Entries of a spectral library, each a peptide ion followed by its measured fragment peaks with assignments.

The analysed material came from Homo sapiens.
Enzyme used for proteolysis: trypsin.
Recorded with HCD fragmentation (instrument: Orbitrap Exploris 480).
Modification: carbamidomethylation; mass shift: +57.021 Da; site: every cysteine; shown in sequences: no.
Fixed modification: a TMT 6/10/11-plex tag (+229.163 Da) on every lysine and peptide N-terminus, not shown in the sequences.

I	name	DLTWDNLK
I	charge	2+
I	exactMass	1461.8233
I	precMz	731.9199
#Ion m/z	rel. int.	ion
110.071	45
113.170	4
116.071	9
120.081	33
131.803	5
136.076	12
173.150	6
175.120	5
176.160	8
186.154	6
188.159	8
212.104	4
217.062	4
230.170	100	tag ion
248.179	20
273.213	14
345.195	50	b1
376.275	47	y1
392.239	5
430.287	13	a2
458.282	29	b2
473.327	10
489.359	15	y2
531.335	8	a3
541.318	5	b3-H2O
559.327	37	b3
603.402	52	y3
637.300	6
677.406	6
709.909	5
710.334	6
717.416	9	a4
718.427	24	y4
722.908	6	prec-H2O 2+
745.408	6	b4
766.885	6
830.916	5
860.436	44	b5
904.507	17	y5
905.495	6
963.509	5
974.467	23	b6
975.482	6
979.122	5
986.459	6
1005.561	15	y6
1006.527	5
1059.576	6
1087.548	11	b7
1118.632	15	y7
1233.683	8
1290.676	7
1304.717	26
1305.722	28
1306.697	12
1307.741	20
1308.707	25
Chance of being right: 99%

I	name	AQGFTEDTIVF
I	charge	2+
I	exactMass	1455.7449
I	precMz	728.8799
#Ion m/z	rel. int.	ion
110.071	27
120.081	75	F immonium
125.856	12
139.525	14
166.086	20	y1
187.141	13
230.170	60	tag ion
248.181	17
301.210	16	b1
346.125	15	internal-TED
367.703	13
376.276	34
429.261	28	b2
468.825	13
473.334	12
486.288	26	b3
540.263	14
605.360	16	a4
633.357	54	b4
716.393	30	b5-H2O
734.401	57	b5
734.555	17
839.421	13
863.446	34	b6
978.464	100	b7
1035.488	30
1051.497	15
1061.511	87	b8-H2O
1079.518	63	b8
1297.295	13
Chance of being right: 99%